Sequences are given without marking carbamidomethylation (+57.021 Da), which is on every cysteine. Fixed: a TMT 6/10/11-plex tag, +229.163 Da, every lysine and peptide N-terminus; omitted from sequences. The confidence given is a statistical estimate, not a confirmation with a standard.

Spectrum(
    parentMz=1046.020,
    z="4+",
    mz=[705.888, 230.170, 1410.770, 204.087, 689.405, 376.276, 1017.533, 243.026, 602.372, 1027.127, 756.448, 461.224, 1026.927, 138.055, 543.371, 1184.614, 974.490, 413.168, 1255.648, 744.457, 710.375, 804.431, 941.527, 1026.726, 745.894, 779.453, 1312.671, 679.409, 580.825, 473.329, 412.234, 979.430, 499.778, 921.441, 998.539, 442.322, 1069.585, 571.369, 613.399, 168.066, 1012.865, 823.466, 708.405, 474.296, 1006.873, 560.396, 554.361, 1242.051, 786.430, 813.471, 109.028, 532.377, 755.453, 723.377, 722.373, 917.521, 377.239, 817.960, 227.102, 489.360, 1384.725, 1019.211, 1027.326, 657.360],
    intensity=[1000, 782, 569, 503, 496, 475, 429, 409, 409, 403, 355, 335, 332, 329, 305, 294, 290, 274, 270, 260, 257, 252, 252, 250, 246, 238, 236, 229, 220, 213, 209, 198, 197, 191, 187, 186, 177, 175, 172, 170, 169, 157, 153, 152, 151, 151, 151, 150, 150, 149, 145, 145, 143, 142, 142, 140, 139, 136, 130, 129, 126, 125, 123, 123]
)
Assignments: 376.276 -> y1 +K, 602.372 -> y3 +PE, 689.405 -> y4 +S, 804.431 -> y5 +D, 917.521 -> y6 +L, 657.360 -> y10++, 1410.770 -> y11 +P, 705.888 -> y11++, 442.322 -> b2 +IV, 571.369 -> b3 +E, 756.448 -> b5 +GQ, 813.471 -> b6 +G, 941.527 -> b7 +Q, 998.539 -> b8 +G, 1069.585 -> b9 +A, 1184.614 -> b10 +D, 1255.648 -> b11 +A, 1312.671 -> b12 +G, 543.371 -> a3, 230.170 -> intact tag
Sequences that fit:
  IVEGQGQGADAGPSADEVNNNTCSAVPPEGLLDSPEK - 90%
Formula: C169[13C]8H284N46[15N]2O66S | Intensity explained: 42% | Bond coverage: 17 of 36 | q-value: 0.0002 | Measured neutral mass: 4180.051 Da

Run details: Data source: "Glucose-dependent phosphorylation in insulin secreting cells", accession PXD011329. Species sampled: Rattus norvegicus. Conditions of this sample: strain: INS-1E; material: cell lysate; medium: Krebs-Ringer bicarbonate HEPES buffer; extract: TiO2 phosphopeptide-enriched; multiplexed conditions: high glucose 16.7 mM and low glucose 2.5 mM at 5, 30 and 60 min. Digestion protease: trypsin. MS instrument: LTQ Orbitrap Elite.